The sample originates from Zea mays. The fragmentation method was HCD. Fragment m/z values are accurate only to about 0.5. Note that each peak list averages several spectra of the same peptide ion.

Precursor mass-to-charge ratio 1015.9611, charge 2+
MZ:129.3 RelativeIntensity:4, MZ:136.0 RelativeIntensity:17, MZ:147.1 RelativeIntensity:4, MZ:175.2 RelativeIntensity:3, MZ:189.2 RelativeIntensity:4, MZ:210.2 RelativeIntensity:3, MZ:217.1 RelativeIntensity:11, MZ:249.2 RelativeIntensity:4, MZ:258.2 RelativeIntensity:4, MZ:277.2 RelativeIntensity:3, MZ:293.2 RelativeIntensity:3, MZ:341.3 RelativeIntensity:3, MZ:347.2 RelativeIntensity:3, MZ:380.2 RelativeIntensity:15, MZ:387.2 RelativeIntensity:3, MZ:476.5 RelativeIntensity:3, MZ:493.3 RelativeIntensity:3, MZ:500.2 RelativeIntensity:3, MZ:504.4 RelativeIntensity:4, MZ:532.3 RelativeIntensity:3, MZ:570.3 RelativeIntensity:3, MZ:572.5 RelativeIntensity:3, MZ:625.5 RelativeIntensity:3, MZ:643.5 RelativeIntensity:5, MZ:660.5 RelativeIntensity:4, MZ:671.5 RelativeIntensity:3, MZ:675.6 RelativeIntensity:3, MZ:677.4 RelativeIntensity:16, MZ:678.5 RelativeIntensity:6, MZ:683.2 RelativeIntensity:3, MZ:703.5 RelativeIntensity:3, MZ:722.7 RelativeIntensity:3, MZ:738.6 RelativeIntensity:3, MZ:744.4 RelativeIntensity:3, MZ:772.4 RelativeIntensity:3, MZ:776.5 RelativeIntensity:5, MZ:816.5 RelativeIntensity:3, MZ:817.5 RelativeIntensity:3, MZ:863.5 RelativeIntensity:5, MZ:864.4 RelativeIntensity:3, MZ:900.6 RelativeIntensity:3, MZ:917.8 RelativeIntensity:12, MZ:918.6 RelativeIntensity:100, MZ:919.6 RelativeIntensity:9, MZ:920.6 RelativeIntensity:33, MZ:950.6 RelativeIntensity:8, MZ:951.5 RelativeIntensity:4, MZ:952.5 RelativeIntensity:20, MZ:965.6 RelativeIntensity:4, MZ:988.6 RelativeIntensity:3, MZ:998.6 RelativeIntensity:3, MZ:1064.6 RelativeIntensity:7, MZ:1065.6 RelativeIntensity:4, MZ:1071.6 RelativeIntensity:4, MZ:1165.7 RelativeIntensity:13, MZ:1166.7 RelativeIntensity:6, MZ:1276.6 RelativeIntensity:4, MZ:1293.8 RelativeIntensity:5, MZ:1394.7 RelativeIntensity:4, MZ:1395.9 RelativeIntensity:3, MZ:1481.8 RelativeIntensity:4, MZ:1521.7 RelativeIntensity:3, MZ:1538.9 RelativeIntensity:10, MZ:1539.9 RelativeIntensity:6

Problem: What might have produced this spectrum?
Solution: SEYLGSTQTNSSVSNEAEK - 0.99

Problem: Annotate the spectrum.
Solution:
* 136.0 = Y immonium
* 677.4 = y6
* 380.2 = b3
* 1165.7 = y11
* 217.1 = b2
* 1538.9 = y15
* 1539.9 = y15 isotope
* 678.5 = y6 isotope
* 1166.7 = y11 isotope
* 863.5 = y8
* 1293.8 = y12
* 776.5 = y7
* 1394.7 = y13
* 1276.6 = y12-NH3
* 1481.8 = y14
* 147.1 = y1
* 258.2 = y2-H2O
* 189.2 = a2
* 660.5 = y6-NH3
* 493.3 = b4
* 1395.9 = y13 isotope
* 532.3 = b5-H2O
* 864.4 = y8 isotope
* 476.5 = y4
* 1521.7 = y15-NH3
* 347.2 = y3

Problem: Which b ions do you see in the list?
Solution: b2, b3 and b4.